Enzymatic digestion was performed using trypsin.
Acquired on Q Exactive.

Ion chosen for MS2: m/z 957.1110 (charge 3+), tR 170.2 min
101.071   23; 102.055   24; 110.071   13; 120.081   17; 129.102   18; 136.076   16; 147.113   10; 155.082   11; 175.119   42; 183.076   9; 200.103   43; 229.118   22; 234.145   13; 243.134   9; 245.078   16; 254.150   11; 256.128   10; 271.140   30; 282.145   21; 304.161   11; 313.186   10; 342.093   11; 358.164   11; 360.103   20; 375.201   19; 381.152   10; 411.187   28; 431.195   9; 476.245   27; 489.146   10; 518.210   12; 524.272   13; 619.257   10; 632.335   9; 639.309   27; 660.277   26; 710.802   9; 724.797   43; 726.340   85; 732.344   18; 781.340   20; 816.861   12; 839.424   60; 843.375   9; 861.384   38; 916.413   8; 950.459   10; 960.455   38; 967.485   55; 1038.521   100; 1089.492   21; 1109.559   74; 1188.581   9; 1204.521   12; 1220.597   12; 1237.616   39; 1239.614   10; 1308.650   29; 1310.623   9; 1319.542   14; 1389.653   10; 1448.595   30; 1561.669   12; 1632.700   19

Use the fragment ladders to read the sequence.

Precursor record: m/z 957.1110 | charge 3+ | neutral mass 2868.311 Da.

From a start of water plus a proton (19.018), the y ions read from the C-terminal end:
y1 175.119: +156.101 = R
y2 304.161: +129.042 = E
y3 375.201: +71.040 = A
y4 476.245: +101.044 = T
y5 639.309: +163.064 = Y
y6 726.340: +87.031 = S
y7 839.424: +113.084 = L/I
y8 967.485: +128.061 = Q
y9 1038.521: +71.036 = A
y10 1109.559: +71.038 = A
y11 1237.616: +128.057 = Q
y12 1308.650: +71.034 = A
End of the y ladder to MH+: 1560.67 = an unread stretch

b series (read from the N-terminus; start 1.007, a proton):
b ion 381.152: +380.145 = an unread stretch
b ion 518.210: +137.058 = H
b ion 619.257: +101.047 = T
b ion 732.344: +113.087 = L/I
b ion 861.384: +129.040 = E
b ion 960.455: +99.071 = V
b ion 1089.492: +129.037 = E
b ion 1204.521: +115.029 = D
b ion 1319.542: +115.021 = D
b ion 1448.595: +129.053 = E
b ion 1561.669: +113.074 = L/I
b ion 1632.700: +71.031 = A

Result: <380.145>HTLEVEDDELAQAAQLSYTAER, incomplete where a mass is shown. L is written for L/I.

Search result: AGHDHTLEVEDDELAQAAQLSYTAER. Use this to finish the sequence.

AGHD accounts for the 380.145 gap (calc. 380.144).
Its calculated mass is 2868.316 Da, and the precursor gives 2868.311.

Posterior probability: 0.99
Fragment annotation:
* 1038.52 = y9
* 726.34 = y6
* 1109.56 = y10
* 839.42 = y7
* 967.49 = y8
* 200.10 = internal AQ
* 724.80 = b13 2+
* 175.12 = y1
* 1237.62 = y11
* 960.46 = b9
* 861.38 = b8
* 1448.60 = b13
* 271.14 = internal AQA
* 1308.65 = y12
* 476.25 = y4
* 639.31 = y5
* 660.28 = b12 2+
* 102.06 = immonium E
* 101.07 = a2
* 229.12 = internal EV
* 1089.49 = b10
* 781.34 = b14 2+
* 360.10 = internal EDD
* 1632.70 = b15
* 375.20 = y3
* 732.34 = b7
* 245.08 = internal ED
* 136.08 = immonium Y
* 1319.54 = b12
* 110.07 = immonium H
* 1204.52 = b11
* 518.21 = b5
* 1561.67 = b14
* 816.86 = b15 2+
* 1220.60 = y11-NH3
* 342.09 = internal EDD-H2O
* 304.16 = y2
* 313.19 = internal LAQ
* 619.26 = b6
* 489.15 = internal EDDE
* 381.15 = b4
* 950.46 = y8-NH3
* 431.20 = b8 2+
* 243.13 = internal LE
* 843.38 = b8-H2O
* 916.41 = b17 2+